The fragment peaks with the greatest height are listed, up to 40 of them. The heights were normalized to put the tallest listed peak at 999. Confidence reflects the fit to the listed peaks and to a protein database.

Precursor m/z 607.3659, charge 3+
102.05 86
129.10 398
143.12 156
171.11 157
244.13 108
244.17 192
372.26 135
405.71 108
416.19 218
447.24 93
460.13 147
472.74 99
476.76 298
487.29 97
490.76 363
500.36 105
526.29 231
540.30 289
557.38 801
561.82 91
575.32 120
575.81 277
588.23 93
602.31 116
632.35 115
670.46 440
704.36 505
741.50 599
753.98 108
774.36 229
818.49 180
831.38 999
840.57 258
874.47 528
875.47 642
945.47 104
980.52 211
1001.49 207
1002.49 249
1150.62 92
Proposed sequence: SPEKRPDAVVALGVILR
Est. probability: 99%
Alternative assignments: nothing close
PTMs: none
Formula: C81H142N24O23
Mass error: +4.3 ppm
Intensity explained: 38%
Cleavages seen: 7 of 16
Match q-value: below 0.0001
Species: Akkermansia muciniphila
Precursor neutral mass: 1819.076 Da
Residues the ladder does not order: S1-E3, K4-D7, A8-V9, V14-R17
Peak labels: 500.36 y4+ | 557.38 y5+ | 670.46 y6+ | 741.50 y7+ | 840.57 y8+ | 753.98 y14++ | 405.71 b7++ | 980.52 b9+ | 490.76 b9++ | 540.30 b10++ | 1150.62 b11+ | 575.81 b11++ | 632.35 b12++ | 102.05 imm E
Probable co-eluting peptide: KDIFAELGLGGDDDKPK, 3+, precursor 606.65. Ions: 244.13 b2+ | 244.17 y2+ | 372.26 y3+ | 487.29 y4+ | 575.32 b5+ | 602.31 y5+ | 704.36 b6+ | 774.36 y7+ | 831.38 y8+ | 874.47 b8+ | 1001.49 y10+

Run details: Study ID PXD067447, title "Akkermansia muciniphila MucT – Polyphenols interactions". The sample is from Akkermansia muciniphila ATCC BAA-835. The sample: strain: MucT (ATCC BAA-835); material: cells; medium: basal medium; treatment: vehicle control; time: 12 h. Protein cleavage by trypsin. Spectra from Orbitrap Exploris 480, fragmentation method HCD.